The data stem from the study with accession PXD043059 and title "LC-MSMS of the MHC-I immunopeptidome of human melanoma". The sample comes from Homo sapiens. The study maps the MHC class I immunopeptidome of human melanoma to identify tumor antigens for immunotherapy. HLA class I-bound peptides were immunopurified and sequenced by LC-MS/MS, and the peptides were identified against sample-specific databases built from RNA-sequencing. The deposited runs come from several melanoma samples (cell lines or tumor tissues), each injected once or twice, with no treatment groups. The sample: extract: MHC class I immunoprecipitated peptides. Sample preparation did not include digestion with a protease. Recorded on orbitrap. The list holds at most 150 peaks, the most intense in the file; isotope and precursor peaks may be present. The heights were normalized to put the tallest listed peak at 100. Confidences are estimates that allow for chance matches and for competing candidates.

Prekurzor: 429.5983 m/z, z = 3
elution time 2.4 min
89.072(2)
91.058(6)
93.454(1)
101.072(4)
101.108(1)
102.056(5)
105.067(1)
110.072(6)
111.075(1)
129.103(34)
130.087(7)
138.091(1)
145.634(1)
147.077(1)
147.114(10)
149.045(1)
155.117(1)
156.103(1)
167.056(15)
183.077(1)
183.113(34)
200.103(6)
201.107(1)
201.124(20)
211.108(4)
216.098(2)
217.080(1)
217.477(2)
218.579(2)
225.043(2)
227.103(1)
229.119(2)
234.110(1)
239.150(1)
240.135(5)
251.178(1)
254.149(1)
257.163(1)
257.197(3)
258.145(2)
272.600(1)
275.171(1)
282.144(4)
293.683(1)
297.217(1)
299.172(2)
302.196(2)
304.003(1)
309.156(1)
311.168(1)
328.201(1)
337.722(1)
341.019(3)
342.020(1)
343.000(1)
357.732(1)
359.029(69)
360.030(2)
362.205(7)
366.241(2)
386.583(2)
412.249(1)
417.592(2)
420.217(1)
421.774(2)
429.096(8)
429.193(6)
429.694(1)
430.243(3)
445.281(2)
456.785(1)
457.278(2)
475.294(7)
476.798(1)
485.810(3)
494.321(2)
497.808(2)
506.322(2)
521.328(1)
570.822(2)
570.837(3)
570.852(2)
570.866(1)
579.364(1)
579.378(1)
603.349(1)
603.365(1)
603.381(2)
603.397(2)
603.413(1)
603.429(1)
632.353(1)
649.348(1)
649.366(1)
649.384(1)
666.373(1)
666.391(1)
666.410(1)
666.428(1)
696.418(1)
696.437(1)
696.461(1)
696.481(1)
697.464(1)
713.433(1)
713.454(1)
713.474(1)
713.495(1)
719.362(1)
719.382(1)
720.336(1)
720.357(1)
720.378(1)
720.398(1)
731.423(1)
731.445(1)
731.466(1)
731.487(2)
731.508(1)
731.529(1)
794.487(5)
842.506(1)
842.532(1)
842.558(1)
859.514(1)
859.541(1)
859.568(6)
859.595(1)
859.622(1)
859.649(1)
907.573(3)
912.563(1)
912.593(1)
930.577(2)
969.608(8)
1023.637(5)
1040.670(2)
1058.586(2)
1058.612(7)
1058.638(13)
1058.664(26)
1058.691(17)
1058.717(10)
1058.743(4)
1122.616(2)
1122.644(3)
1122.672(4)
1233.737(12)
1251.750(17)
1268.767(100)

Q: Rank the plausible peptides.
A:
1. EVAQKKKISQK, probability 99%

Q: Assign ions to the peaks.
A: 101.072 -> Imm-Q | 101.108 -> Imm-K | 102.056 -> a1 | 129.103 -> y1-18 | 130.087 -> y1-17 | 138.091 -> y2^2 | 147.114 -> y1 | 201.124 -> a2 | 211.108 -> b2-18 | 229.119 -> b2 | 257.163 -> y2-18 | 258.145 -> y2-17 | 275.171 -> y2 | 282.144 -> b3-18 | 293.683 -> y5-17^2 | 299.172 -> internal VAQ | 302.196 -> y5^2 | 328.201 -> internal AQK | 357.732 -> y6-17^2 | 362.205 -> y3 | 366.241 -> y6^2 | 386.583 -> y10^3 | 421.774 -> y7-17^2 | 457.278 -> y4-18 | 475.294 -> y4 | 485.810 -> y8-17^2 | 494.321 -> y8^2 | 497.808 -> b9-18^2 | 521.328 -> y9-17^2 | 570.837 -> b10^2 | 570.852 -> y10-17^2 | 579.378 -> y10^2 | 603.381 -> y5 | 666.391 -> b6-18 | 713.474 -> y6-18 | 731.487 -> y6 | 794.487 -> b7-18 | 842.558 -> y7-17 | 859.568 -> y7 | 907.573 -> b8-18 | 969.608 -> y8-18 | 1040.670 -> y9-18 | 1058.664 -> y9 | 1122.672 -> b10-18